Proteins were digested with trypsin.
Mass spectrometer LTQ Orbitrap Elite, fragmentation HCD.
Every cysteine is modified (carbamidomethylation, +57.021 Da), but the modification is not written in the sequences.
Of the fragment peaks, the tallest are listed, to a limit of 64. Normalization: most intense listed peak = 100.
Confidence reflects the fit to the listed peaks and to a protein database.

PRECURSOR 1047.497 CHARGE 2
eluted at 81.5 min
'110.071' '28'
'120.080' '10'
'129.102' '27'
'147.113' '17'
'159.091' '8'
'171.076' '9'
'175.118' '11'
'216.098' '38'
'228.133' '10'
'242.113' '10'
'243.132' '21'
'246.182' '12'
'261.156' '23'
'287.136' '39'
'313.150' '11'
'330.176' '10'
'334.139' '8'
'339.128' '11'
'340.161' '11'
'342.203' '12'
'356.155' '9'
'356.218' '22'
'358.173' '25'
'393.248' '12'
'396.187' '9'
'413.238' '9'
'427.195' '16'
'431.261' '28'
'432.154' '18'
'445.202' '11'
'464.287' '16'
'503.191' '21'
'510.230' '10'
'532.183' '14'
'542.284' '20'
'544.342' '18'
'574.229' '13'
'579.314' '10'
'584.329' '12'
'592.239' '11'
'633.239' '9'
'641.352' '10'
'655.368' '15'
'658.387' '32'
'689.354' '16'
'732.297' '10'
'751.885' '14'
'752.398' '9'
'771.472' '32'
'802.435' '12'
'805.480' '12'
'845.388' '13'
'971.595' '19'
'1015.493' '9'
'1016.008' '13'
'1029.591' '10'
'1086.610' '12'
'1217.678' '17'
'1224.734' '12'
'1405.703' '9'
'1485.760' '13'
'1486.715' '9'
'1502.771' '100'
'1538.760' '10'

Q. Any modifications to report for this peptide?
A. Modified: yes (oxidation on M7).

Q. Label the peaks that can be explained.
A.
- y1 +K, 147.113
- y2 +N, 261.156
- y4 +GL, 431.261
- y5 +L, 544.342
- y6 +N, 658.387
- y7 +L, 771.472
- y9 +TV, 971.595
- y10 +D, 1086.610
- y13 +GMM, 1405.703
- y14 +P, 1502.771
- y14^2, 751.885
- b3 +SGA, 216.098
- b4 +A, 287.136
- b5 +A, 358.173
- b6 +S, 445.202
- b7 +M(+15.99), 592.239
- y1-H2O, 129.102
- y6-NH3, 641.352
- y14-NH3, 1485.760
- b5-H2O, 340.161
- b6-H2O, 427.195
- b7-H2O, 574.229
- a5, 330.176
- internal-LN, 228.133
- internal-PGMMDT, 633.239

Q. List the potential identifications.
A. SGAAASM(+15.99)PGMMDTVLNLGLNK
Probability correct: 0.90